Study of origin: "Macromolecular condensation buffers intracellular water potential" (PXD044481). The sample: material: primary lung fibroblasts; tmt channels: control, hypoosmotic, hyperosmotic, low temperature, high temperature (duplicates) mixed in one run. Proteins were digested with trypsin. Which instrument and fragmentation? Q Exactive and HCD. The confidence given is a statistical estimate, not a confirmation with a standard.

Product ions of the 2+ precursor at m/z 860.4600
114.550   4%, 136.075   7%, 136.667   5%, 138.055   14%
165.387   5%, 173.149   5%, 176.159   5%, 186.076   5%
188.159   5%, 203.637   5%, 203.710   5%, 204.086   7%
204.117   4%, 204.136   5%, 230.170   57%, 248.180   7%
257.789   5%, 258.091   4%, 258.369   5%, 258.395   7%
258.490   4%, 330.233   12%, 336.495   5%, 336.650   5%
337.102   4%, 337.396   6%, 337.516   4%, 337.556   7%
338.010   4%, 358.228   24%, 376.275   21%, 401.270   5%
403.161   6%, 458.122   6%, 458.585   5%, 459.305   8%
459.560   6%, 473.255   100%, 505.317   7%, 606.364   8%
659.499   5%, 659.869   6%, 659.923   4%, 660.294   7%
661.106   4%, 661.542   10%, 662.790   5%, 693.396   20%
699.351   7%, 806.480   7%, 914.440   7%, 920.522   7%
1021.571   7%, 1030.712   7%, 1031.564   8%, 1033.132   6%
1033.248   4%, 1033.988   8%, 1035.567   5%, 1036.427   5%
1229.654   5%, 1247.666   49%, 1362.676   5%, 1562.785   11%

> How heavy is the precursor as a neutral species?
First m/z − 1.00728, then × 2: 1718.905 Da.

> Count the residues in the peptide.
The peptide is 11 residues long.

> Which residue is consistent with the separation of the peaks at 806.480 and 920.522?
Gap: 114.042 | Match: asparagine (N) | Residue mass: 114.043

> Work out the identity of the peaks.
376.28 y1, 505.32 y2, 606.36 y3, 693.40 y4, 806.48 y5, 920.52 y6, 1021.57 y7, 1247.67 y9, 358.23 b1, 473.26 b2, 699.35 b4, 914.44 b6, 1229.65 y9-H2O, 330.23 a1, 230.17 whole tag

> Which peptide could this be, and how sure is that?
(tmt)-QDPETNLSTEK(tmt) (confident, 99%)

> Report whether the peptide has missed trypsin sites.
No, none.

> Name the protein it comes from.
Kinesin-like protein KIF1B (Kif1b, Q60575), residues 230 to 240.

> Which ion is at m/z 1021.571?
What appears at m/z 1021.571 is y7, namely the last 7 residues (TNLSTEK), charge 1+.

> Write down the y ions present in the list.
y1, y2, y3, y4, y5, y6, y7 and y9.